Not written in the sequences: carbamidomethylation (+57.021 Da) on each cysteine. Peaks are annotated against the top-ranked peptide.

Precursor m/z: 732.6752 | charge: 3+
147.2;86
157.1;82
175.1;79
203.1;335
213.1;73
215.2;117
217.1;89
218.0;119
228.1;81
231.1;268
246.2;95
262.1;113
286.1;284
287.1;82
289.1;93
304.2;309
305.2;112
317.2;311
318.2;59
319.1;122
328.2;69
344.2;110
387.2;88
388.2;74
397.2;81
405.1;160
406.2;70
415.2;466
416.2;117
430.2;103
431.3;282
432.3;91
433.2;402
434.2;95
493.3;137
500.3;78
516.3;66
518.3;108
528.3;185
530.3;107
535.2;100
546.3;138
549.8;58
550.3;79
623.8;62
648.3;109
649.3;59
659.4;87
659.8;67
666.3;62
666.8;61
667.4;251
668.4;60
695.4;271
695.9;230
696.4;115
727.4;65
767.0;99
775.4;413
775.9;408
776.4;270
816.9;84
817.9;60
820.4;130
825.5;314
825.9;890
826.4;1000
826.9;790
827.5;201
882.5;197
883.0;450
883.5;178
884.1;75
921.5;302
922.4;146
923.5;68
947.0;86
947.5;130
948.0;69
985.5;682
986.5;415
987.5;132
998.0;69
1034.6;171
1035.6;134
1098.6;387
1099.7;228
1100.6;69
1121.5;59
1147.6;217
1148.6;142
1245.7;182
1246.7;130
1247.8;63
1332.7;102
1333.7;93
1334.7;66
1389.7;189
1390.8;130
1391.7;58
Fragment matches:
147.2,y1 +K
246.2,y2 +V
431.3,y4 +GQ
530.3,y5 +V
825.5,y8 +GTH
985.5,y9 +C
493.3,y9++
1098.6,y10 +I
1245.7,y11 +F
1332.7,y12 +S
666.8,y12++
1389.7,y13 +G
695.4,y13++
775.4,y14++ +C
825.9,y15++ +T
882.5,y16++ +I
947.0,y17++ +E
203.1,b2 +SD
304.2,b3 +T
433.2,b4 +E
546.3,b5 +I
286.1,b3-H2O
415.2,b4-H2O
528.3,b5-H2O
175.1,a2
518.3,a5
416.2,b4-H2O isotope
432.3,y4 isotope
434.2,b4 isotope
986.5,y9 isotope
1099.7,y10 isotope
1246.7,y11 isotope
1333.7,y12 isotope
1390.8,y13 isotope
Proposed sequence: SDTEITCGSFICGTHVGQVK [very strong]
Molecular formula: C91H146N26O33S2; Calculated mass: 2194.9987 Da; Cleavages seen: 15 of 19; Source protein: LTD domain-containing protein (Nmar_0616, A9A383); Position in protein: 881-900; Residues whose order the peaks leave open: S1-D2, G13-H15, G17-Q18

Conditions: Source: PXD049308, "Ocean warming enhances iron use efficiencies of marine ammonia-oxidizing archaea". Sample origin: Nitrosopumilus maritimus SCM1. The peptides result from digestion with trypsin. Spectrometer: Orbitrap Fusion. Fragment m/z values are accurate only to about 0.5.